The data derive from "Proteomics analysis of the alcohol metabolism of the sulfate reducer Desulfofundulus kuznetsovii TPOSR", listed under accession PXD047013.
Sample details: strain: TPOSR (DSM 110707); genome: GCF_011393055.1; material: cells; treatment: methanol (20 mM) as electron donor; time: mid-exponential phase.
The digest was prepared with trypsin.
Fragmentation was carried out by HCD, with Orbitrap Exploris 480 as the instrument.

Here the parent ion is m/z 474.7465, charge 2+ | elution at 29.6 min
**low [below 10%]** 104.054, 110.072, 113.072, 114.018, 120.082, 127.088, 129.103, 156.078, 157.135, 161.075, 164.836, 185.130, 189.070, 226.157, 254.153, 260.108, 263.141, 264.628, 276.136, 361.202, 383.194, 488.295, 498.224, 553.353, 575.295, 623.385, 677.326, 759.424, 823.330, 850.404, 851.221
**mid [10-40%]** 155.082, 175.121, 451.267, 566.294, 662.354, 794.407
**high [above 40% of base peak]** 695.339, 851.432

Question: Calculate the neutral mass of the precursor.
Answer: Neutral mass = 2 × (m/z − 1.00728) = 947.478 Da.

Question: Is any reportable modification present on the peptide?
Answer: Negative.

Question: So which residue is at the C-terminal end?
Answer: Arginine (R).

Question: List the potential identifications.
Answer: PGIDDIYR
Chance of being right: 0.98
Also possible: -

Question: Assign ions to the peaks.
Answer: {"127.088": "a2+", "155.082": "b2+", "175.121": "y1+", "383.194": "b4+", "451.267": "y3+", "498.224": "b5+", "566.294": "y4+", "794.407": "y6+", "851.432": "y7+"}

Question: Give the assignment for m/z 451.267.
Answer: It is y3+ at m/z 451.267: the last 3 residues (IYR), charge 1+.

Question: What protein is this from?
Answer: Lon protease (lon, A0A6N7IU47, Desulfofundulus thermobenzoicus), residues 60 to 67.